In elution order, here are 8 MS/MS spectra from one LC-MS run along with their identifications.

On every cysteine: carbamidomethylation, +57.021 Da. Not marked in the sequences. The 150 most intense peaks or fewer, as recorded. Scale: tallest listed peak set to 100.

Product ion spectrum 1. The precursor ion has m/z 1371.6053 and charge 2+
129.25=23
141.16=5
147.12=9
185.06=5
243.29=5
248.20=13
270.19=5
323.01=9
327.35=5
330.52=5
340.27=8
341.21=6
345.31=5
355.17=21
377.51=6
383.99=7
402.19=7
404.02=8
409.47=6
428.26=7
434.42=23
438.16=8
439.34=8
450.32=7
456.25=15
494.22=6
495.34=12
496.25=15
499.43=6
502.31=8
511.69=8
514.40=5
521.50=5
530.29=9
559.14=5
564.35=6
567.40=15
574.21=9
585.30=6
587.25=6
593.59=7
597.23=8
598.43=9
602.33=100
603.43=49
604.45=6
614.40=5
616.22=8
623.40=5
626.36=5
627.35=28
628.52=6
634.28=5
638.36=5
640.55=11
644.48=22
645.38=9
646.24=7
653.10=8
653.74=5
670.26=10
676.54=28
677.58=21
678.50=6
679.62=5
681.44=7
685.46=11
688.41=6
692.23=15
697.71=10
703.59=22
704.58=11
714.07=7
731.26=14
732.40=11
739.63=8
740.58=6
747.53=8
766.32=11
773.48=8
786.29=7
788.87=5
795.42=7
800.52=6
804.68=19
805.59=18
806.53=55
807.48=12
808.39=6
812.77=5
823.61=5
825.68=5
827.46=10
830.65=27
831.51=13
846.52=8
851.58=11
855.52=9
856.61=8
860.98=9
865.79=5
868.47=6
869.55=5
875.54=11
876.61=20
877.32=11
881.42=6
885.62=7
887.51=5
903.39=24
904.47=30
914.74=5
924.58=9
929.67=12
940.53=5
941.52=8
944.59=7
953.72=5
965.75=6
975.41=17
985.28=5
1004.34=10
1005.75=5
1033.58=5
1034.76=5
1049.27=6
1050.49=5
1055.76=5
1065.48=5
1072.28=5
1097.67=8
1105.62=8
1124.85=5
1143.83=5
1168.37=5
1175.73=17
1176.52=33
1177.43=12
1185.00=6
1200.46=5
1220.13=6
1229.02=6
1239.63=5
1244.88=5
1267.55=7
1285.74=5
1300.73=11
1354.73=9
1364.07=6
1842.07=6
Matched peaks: y1 +K at 147.12 | y2 +T at 248.20 | y3 +E at 377.51 | y4 +G at 434.42 | y6 +PA at 602.33 | y7 +T at 703.59 | y8 +T at 804.68 | y11 +TEA at 1105.62 | b4 at 402.19 | b5 +K at 530.29 | b6 +N at 644.48 | b7 +S at 731.26 | b9 +GD at 903.39 | y1-H2O at 129.25 | y7-H2O at 685.46 | b3-H2O at 270.19 | b6-H2O at 626.36 | b6-NH3 at 627.35 | a5 at 502.31 | y9 or a9 at 875.54 | y6 M+1 at 603.43 | b6-NH3 M+1 at 628.52 | b6 M+1 at 645.38 | y7 M+1 at 704.58
Putative peptide: GDDNKNSGDAPAATEGHTEATTPAGETK, 99%
Modifications: none; Cleavages seen: 13 of 27; Observed mass: 2741.196 Da; Order not shown by the fragments: G1-N4, G8-D9, A10-H17, T18-A20, P23-A24

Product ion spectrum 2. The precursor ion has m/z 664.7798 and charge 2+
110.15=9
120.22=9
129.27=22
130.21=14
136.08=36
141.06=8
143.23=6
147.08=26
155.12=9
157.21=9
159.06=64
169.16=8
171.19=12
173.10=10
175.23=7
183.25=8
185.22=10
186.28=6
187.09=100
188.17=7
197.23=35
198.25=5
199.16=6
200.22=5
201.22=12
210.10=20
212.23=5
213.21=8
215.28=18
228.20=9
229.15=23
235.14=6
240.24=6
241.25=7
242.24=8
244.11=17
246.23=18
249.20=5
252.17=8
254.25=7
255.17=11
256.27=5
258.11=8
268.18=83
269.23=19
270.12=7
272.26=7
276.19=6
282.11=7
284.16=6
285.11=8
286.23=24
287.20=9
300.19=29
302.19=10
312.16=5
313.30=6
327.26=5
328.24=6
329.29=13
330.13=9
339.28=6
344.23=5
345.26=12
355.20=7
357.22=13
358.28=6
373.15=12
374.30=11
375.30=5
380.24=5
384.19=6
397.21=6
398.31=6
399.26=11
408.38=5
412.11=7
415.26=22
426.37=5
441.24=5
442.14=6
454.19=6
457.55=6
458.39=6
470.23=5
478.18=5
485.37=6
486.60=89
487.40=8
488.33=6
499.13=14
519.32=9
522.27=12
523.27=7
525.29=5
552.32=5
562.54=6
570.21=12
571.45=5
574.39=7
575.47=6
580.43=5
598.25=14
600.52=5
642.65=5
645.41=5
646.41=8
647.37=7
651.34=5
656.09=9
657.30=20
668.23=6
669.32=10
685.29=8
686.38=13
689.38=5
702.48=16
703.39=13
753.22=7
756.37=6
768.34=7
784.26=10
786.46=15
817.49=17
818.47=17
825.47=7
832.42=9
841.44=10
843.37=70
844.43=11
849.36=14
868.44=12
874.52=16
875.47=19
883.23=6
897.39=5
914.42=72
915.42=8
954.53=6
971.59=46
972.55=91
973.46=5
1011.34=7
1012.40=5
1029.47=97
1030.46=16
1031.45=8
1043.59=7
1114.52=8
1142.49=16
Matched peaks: y1 +K at 147.08 | y6 at 756.37 | y7 +S at 843.37 | y8 +A at 914.42 | y9 +G at 971.59 | y9++ at 486.60 | b2 +EN at 244.11 | b4 +NG at 415.26 | b7 +ASE at 702.48 | y7-H2O at 825.47 | y8-NH3 at 897.39 | b4-H2O at 397.21 | b4-NH3 at 398.31 | b7-NH3 at 685.29 | precursor-H2O++ at 656.09 | H immonium at 110.15 | y7 M+1 at 844.43 | y8 M+1 at 915.42
Putative peptide: ENNGASEHPMDK, 95%
Modifications: none; Cleavages seen: 7 of 11; Observed mass: 1327.545 Da; Order not shown by the fragments: E1-N2, H8-D11

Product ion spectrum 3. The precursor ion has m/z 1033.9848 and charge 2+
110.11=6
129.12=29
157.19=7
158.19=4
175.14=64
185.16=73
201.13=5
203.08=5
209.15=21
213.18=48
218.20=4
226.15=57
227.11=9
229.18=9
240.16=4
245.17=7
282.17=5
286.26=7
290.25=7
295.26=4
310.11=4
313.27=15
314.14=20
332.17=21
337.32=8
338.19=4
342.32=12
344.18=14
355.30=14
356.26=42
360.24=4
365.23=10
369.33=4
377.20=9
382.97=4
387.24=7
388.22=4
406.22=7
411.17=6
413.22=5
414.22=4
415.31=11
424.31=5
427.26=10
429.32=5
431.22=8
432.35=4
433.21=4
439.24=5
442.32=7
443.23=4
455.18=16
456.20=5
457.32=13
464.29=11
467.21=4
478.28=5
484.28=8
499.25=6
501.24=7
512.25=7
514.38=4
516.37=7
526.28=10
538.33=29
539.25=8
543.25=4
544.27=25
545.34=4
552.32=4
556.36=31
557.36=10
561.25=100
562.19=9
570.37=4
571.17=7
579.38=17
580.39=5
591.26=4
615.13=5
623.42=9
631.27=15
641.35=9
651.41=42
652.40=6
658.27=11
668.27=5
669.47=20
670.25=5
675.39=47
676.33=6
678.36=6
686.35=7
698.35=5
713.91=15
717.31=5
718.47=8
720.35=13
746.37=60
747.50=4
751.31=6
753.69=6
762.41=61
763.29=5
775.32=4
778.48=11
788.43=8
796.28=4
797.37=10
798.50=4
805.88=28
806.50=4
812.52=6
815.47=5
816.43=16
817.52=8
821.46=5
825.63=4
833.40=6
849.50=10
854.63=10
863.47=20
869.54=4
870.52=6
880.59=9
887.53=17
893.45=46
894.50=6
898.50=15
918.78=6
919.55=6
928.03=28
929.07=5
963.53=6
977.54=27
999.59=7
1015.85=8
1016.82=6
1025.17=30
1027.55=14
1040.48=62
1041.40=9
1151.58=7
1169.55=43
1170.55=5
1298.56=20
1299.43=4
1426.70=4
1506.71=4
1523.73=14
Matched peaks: y1 +R at 175.14 | y2 +D at 290.25 | y3 +S at 377.20 | y4 +S at 464.29 | y5 +P at 561.25 | y6 +N at 675.39 | y7 +A at 746.37 | y8 +F at 893.45 | y9 +F at 1040.48 | y10 +E at 1169.55 | y11 +E at 1298.56 | y12 +K at 1426.70 | y12++ at 713.91 | y13 +P at 1523.73 | y13++ at 762.41 | y14++ +S at 805.88 | y15++ +D at 863.47 | y16++ +E at 928.03 | y17++ +V at 977.54 | b2 +IV at 213.18 | b3 +E at 342.32 | b4 +D at 457.32 | b5 +S at 544.27 | b6 +P at 641.35 | b8 +KE at 898.50 | b9 +E at 1027.55 | y1-H2O at 157.19 | y3-NH3 at 360.24 | y5-H2O at 543.25 | y6-NH3 at 658.27 | y10-H2O at 1151.58 | b4-H2O at 439.24 | b5-H2O at 526.28 | b6-H2O at 623.42 | b7-H2O at 751.31 | a2 at 185.16 | a3 at 314.14 | a4 at 429.32 | a5 at 516.37 | a8 at 870.52 | b8-H2O or b16-H2O++ at 880.59 | precursor-H2O++ at 1025.17 | b5 M+1 at 545.34 | y5 M+1 at 562.19 | y6 M+1 at 676.33 | y7 M+1 at 747.50 | y8 M+1 at 894.50 | y9 M+1 at 1041.40 | y10 M+1 at 1170.55 | y11 M+1 at 1299.43
Putative peptide: IVEDSPKEEFFANPSSDR, 99%
Modifications: none; Cleavages seen: 17 of 17; Observed mass: 2065.955 Da; Order not shown by the fragments: none

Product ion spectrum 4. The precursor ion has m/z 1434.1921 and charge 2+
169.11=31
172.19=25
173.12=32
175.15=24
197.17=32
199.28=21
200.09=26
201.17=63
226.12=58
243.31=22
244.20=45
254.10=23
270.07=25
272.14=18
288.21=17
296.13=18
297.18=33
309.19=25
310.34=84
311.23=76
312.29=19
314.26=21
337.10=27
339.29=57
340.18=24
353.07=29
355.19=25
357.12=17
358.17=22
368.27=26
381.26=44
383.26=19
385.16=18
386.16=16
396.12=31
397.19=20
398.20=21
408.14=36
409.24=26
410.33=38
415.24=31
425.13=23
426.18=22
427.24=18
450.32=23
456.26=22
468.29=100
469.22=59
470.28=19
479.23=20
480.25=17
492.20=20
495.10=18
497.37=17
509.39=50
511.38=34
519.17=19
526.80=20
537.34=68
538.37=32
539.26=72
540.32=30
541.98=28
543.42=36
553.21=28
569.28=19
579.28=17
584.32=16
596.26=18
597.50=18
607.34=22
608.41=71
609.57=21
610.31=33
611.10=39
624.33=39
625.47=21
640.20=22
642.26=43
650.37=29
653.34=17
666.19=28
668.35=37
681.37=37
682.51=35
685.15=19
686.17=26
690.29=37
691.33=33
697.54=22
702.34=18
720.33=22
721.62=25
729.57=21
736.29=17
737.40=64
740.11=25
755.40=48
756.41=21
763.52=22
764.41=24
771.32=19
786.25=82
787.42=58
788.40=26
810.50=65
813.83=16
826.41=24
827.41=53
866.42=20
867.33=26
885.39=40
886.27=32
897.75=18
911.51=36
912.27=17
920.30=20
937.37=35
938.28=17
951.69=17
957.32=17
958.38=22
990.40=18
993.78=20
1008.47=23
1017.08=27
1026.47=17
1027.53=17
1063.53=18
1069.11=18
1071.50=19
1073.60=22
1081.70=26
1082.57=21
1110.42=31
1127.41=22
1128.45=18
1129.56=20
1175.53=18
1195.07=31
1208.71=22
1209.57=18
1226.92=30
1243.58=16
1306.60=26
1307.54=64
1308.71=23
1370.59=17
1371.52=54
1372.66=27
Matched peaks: y2 +PK at 244.20 | y3 +N at 358.17 | y4 +G at 415.24 | y5 +Q at 543.42 | y6 +M[Oxidation] at 690.29 | y7 +H at 827.41 | y12 at 1370.59 | b2 +SL at 201.17 | b3 +S at 288.21 | b7 at 642.26 | b8 +L at 755.40 | b11 +EAA at 1026.47 | y4-NH3 at 398.20 | b3-H2O at 270.07 | b6-H2O at 553.21 | b7-H2O at 624.33 | b8-H2O at 737.40 | b9-H2O at 866.42 | b11-H2O at 1008.47 | a2 at 173.12 | b7-H2O M+1 at 625.47 | b8 M+1 at 756.41
Putative peptide: SLSEPGALEAAAETGLPVSLM[Oxidation]HM[Oxidation]QGNPK, 90%
Modifications: oxidation on M21 and oxidation on M23; Cleavages seen: 12 of 27; Observed mass: 2866.370 Da; Order not shown by the fragments: S1-L2, E4-A7, E9-A11, A12-L16, P17-M21, P27-K28

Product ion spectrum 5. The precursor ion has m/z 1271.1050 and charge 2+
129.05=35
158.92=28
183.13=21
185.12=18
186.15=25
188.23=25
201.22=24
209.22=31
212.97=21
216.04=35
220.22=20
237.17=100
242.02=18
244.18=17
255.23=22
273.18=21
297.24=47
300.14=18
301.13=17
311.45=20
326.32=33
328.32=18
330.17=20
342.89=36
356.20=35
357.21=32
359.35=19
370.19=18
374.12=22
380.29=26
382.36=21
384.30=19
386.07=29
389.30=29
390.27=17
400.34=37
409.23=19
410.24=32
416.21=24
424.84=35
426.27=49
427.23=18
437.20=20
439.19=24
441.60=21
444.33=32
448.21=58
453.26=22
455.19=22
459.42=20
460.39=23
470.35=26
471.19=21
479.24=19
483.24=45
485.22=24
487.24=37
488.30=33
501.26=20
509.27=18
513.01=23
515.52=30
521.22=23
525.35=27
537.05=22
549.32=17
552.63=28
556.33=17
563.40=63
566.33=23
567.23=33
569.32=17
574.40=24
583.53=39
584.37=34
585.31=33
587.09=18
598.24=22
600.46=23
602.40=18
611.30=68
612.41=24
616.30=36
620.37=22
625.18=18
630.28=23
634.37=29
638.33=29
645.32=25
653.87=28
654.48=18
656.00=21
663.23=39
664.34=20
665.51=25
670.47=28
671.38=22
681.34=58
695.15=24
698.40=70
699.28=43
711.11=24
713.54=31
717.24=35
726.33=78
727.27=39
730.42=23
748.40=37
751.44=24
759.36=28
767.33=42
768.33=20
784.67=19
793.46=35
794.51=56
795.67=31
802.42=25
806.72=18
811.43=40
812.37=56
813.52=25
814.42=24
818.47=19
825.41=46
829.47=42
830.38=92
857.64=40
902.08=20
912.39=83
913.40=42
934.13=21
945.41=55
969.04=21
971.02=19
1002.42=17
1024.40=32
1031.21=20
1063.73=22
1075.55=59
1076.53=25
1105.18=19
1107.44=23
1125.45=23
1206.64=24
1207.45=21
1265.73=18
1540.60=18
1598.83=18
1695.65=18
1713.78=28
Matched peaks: y4 at 448.21 | y5 +D at 563.40 | y6 +A at 634.37 | y7 +N at 748.40 | y12 at 1265.73 | y15 +GFA at 1540.60 | b2 +VH at 237.17 | b3 +Y at 400.34 | b5 +DT at 616.30 | b6 +T at 717.24 | b7 +L at 830.38 | y1-H2O at 129.05 | b5-H2O at 598.24 | b7-H2O at 812.37 | a2 at 209.22 | a7 at 802.42 | b7-H2O M+1 at 813.52
Putative peptide: VHYDTTLNGGFATTMALNADATEK, 95%
Modifications: none; Cleavages seen: 11 of 23; Observed mass: 2540.195 Da; Order not shown by the fragments: V1-H2, D4-T5, N8-G9, G10-A12, T13-L17, A21-K24

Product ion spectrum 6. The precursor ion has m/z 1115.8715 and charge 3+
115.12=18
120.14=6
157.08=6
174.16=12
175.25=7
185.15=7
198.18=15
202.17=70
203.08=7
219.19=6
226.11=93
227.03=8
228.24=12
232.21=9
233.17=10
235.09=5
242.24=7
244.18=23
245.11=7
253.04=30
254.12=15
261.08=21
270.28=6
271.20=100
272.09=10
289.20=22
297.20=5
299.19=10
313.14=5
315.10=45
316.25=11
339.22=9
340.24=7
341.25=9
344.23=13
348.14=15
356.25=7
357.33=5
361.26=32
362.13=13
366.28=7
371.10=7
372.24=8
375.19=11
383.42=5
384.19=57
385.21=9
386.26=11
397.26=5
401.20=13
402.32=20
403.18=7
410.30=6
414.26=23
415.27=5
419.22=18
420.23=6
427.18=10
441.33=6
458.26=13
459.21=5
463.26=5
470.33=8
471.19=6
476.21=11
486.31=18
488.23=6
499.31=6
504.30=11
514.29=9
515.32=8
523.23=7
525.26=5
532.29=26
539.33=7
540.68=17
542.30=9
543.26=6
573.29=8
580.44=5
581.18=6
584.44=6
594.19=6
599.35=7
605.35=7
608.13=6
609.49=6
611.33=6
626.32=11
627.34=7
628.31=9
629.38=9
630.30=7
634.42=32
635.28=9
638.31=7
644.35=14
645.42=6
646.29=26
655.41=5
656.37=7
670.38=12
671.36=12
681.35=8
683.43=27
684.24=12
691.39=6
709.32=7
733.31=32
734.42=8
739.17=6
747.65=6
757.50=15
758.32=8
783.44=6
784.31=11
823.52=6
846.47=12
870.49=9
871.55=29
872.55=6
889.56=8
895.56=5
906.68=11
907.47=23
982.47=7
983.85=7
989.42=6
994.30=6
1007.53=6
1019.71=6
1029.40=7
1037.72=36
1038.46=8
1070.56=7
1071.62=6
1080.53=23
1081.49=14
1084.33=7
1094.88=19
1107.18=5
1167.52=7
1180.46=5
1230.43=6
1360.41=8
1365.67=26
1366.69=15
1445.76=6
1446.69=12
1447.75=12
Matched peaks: y2 +GR at 232.21 | y3 +E at 361.26 | y4 +D at 476.21 | y6 +SA at 634.42 | y7 +V at 733.31 | y8 +I at 846.47 | y10 +PH at 1080.53 | y11 +S at 1167.52 | y13 +PT at 1365.67 | y13++ at 683.43 | y15++ +AE at 783.44 | y19++ at 1037.72 | y20++ +N at 1094.88 | y25++ at 1360.41 | b2 +NS at 202.17 | b3 +S at 289.20 | b4 +L at 402.32 | b5 +P at 499.31 | y3-NH3 at 344.23 | y4-H2O at 458.26 | b2-NH3 at 185.15 | b3-H2O at 271.20 | b4-H2O at 384.19 | b8-NH3 at 870.49 | a2 at 174.16 | a3 at 261.08 | y17++ or y25+++ at 907.47 | F immonium at 120.14 | b4-H2O M+1 at 385.21 | b4 M+1 at 403.18 | y6 M+1 at 635.28 | y7 M+1 at 734.42 | y10 M+1 at 1081.49 | y13 M+1 at 1366.69
Putative peptide: NSSLPQPYSAINPYTFAEPTSPHIVSADEGR, 99%
Modifications: none; Cleavages seen: 17 of 30; Observed mass: 3344.593 Da; Order not shown by the fragments: N1-S2, P7-I11, P13-F16, A17-E18, P19-T20, P22-H23, S26-A27, G30-R31

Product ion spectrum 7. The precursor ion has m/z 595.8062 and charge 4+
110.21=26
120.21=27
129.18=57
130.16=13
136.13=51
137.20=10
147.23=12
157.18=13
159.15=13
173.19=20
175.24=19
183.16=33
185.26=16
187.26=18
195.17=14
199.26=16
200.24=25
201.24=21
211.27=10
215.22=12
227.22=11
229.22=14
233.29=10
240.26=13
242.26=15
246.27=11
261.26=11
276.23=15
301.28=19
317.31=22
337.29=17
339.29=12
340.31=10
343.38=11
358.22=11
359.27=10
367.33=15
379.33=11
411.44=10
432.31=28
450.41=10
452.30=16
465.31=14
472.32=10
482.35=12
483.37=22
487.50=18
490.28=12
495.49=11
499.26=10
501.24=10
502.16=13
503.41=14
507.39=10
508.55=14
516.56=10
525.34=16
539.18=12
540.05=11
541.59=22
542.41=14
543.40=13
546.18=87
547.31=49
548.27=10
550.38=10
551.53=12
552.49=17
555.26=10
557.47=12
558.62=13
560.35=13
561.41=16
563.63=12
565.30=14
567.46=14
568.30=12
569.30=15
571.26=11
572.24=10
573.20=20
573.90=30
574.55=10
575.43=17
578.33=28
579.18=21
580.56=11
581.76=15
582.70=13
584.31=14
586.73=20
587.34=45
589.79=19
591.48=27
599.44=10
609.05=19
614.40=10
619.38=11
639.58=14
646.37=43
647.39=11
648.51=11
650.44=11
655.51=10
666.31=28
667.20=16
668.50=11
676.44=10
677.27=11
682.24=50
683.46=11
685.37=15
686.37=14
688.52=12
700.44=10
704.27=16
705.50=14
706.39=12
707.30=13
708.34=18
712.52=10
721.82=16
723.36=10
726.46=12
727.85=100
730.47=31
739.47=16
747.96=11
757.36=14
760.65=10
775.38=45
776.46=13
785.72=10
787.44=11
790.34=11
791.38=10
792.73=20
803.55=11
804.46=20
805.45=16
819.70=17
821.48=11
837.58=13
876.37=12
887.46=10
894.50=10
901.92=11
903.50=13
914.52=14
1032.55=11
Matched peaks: y1 +R at 175.24 | y2 +A at 246.27 | y3 +A at 317.31 | y4 +D at 432.31 | y5 +D at 547.31 | y6 +V at 646.37 | y7 +E at 775.38 | y8 +K at 903.50 | y9 +E at 1032.55 | y11++ +LA at 609.05 | y13++ +KD at 730.47 | y15++ +TL at 837.58 | y19+++ at 682.24 | y20+++ +H at 727.85 | b2 +AQ at 200.24 | b3 +H at 337.29 | b5 +GA at 465.31 | b6 +L at 578.33 | b14++ at 739.47 | b15++ +K at 803.55 | y1-H2O at 157.18 | b2-NH3 at 183.16 | b6-H2O at 560.35 | b12++ or y17+++ at 639.58 | H immonium at 110.21 | y5 M+1 at 548.27 | y6 M+1 at 647.39 | y7 M+1 at 776.46
Putative peptide: AQHGALETLKDLAEKEVDDAAR, 99%
Modifications: none; Cleavages seen: 16 of 21; Observed mass: 2379.196 Da; Order not shown by the fragments: A1-Q2, G4-A5, T8-L9, K10-D11, L12-A13

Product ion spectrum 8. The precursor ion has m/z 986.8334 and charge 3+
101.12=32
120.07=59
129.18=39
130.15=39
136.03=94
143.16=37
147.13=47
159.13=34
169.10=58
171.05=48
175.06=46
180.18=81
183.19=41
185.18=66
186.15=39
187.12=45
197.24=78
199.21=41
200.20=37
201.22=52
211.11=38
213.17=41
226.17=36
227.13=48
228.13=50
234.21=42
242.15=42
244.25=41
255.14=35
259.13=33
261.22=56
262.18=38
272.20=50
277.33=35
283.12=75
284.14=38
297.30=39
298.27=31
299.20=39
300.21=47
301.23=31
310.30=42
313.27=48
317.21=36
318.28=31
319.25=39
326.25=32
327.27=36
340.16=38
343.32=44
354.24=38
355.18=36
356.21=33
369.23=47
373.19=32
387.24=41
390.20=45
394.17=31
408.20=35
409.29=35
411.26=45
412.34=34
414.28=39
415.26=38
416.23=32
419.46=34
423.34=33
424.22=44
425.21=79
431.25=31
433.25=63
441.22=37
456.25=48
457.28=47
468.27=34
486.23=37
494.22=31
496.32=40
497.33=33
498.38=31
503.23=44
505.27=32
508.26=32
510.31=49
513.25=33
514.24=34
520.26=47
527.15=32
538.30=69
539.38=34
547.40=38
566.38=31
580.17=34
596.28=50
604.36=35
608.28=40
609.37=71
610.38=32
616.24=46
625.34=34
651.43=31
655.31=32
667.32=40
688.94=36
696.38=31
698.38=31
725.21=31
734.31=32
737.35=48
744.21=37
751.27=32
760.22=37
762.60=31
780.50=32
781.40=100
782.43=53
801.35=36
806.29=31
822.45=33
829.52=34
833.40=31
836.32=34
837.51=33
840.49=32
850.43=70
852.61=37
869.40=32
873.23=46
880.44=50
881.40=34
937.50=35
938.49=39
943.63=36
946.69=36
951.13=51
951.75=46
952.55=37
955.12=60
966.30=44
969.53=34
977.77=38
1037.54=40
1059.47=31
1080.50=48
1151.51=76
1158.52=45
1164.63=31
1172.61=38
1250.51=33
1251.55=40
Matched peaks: y1 +K at 147.13 | y3 +AT at 319.25 | y4 +N at 433.25 | y5 +Y at 596.28 | y6 +A at 667.32 | y7 +N at 781.40 | y8 +V at 880.44 | y10 +EA at 1080.50 | y11 +A at 1151.51 | b3 +GPQ at 283.12 | b4 +A at 354.24 | b5 +A at 425.21 | b6 +L at 538.30 | b7 +A at 609.37 | b8 +Q at 737.35 | b9 +I at 850.43 | b10 +S at 937.50 | a3 at 255.14 | Y immonium at 136.03 | b7 M+1 at 610.38 | y7 M+1 at 782.43 | y8 M+1 at 881.40
Putative peptide: GPQAALAQISGLDANSDVVAEAVNAYNATK, 98%
Modifications: none; Cleavages seen: 17 of 29; Observed mass: 2957.478 Da; Order not shown by the fragments: G1-Q3, G11-V19, E21-A22, A28-T29

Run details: The sample: organism: Salmonella enterica serovar Typhimurium; material: cells; medium: M9CA medium with glucose. Protease: trypsin. Note that the instrument was Orbitrap Fusion Lumos. Fragment tolerance: 0.5 m/z.